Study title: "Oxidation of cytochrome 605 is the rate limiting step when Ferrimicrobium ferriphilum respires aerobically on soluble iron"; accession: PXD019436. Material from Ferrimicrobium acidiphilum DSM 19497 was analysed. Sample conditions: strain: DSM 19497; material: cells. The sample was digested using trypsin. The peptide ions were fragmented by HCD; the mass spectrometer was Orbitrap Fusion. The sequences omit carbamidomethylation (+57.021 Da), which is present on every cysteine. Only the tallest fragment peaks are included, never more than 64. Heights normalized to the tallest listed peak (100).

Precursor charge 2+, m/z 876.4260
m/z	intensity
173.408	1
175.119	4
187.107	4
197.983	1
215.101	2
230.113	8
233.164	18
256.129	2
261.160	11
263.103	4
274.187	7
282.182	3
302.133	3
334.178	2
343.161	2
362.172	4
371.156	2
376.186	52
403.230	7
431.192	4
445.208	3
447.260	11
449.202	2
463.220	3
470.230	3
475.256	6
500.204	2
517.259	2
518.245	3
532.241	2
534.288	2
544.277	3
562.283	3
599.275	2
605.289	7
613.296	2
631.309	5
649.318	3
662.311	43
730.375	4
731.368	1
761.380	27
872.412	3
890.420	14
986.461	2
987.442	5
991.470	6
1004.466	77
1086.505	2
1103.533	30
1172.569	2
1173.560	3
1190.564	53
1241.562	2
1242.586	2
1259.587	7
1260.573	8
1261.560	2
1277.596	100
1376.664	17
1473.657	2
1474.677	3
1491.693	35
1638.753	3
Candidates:
1) IFDVSSVNQ[+0.9840]VGSDQ[+0.9840]VR (prob. 99%)
Mods: deamidation on Q9 and deamidation on Q14; Calculated mass: 1750.8374 Da; Error: +0.1 ppm; Backbone bonds with an ion: 14 of 15; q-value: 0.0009; Neutral mass: 1750.837 Da
Annotated peaks:
y1: 175.119
y2: 274.187
y3: 403.230
y5: 605.289
y6: 662.311
y7: 761.380
y8: 890.420
y9: 1004.466
y10: 1103.533
y11: 1190.564
y12: 1277.596
y13: 1376.664
y14: 1491.693
y15: 1638.753
b2: 261.160
b3: 376.186
b4: 475.256
b5: 562.283
b6: 649.318
b9: 991.470
y8-H2O: 872.412
y9-H2O: 986.461
y9-NH3: 987.442
y10-NH3: 1086.505
y12-H2O: 1259.587
y12-NH3: 1260.573
y14-NH3: 1474.677
b5-H2O: 544.277
b6-H2O: 631.309
b7-H2O: 730.375
a2: 233.164
a4: 447.260
internal-VS: 187.107
internal-DV: 215.101
internal-FD: 263.103
internal-DVS: 302.133
internal-VNQ[+0.9840]: 343.161
internal-FDV: 362.172
internal-FDVS: 449.202